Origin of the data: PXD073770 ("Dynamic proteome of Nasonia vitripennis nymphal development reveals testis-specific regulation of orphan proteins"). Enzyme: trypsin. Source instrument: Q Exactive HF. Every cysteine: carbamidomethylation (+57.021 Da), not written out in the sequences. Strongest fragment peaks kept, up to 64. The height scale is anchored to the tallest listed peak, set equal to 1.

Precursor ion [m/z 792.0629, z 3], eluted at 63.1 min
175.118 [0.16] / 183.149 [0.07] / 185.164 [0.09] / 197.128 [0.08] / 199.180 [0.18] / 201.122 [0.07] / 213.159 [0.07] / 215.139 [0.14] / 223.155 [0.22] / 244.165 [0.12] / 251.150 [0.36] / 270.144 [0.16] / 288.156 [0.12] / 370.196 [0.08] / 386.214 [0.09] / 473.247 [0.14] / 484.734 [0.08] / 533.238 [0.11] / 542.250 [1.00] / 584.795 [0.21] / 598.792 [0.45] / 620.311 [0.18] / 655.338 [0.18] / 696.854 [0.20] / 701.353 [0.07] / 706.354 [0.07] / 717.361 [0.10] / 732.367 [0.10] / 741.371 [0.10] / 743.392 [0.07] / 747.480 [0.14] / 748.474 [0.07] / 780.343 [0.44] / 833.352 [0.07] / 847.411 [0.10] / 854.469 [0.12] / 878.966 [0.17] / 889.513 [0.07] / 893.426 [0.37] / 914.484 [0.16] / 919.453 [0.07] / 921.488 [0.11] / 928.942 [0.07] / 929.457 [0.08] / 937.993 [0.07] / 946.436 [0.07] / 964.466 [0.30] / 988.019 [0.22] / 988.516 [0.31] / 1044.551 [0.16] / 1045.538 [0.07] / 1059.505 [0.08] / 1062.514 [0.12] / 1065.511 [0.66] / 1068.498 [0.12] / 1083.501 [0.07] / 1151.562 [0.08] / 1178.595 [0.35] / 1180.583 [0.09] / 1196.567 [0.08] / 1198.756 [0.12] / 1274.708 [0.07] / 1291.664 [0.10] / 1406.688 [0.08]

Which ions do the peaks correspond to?
175.118 -> y1, 386.214 -> y3, 473.247 -> y4, 620.311 -> y5, 780.343 -> y6, 893.426 -> y7, 964.466 -> y8, 1065.511 -> y9, 1178.595 -> y10, 1291.664 -> y11, 1406.688 -> y12, 1062.514 -> y18++, 251.150 -> b2, 717.361 -> b6, 484.734 -> b8++, 1083.501 -> b9, 542.250 -> b9++, 1196.567 -> b10, 598.792 -> b10++, 655.338 -> b11++, 741.371 -> b13++, 370.196 -> b3-H2O, 533.238 -> b9-H2O++, 696.854 -> b12-H2O++, 732.367 -> b13-H2O++, 223.155 -> a2, 197.128 -> internal-TL-H2O, 215.139 -> internal-TL

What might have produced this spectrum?
HLHTLDHNDIITALCFSPNR (high, 99%)

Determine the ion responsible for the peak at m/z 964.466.
m/z 964.466 = y8; the last 8 residues (ALCFSPNR), charge 1+.

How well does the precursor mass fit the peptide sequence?
m/z calculated: 792.0622. Resulting error: +0.9 ppm.

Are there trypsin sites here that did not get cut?
No missed sites.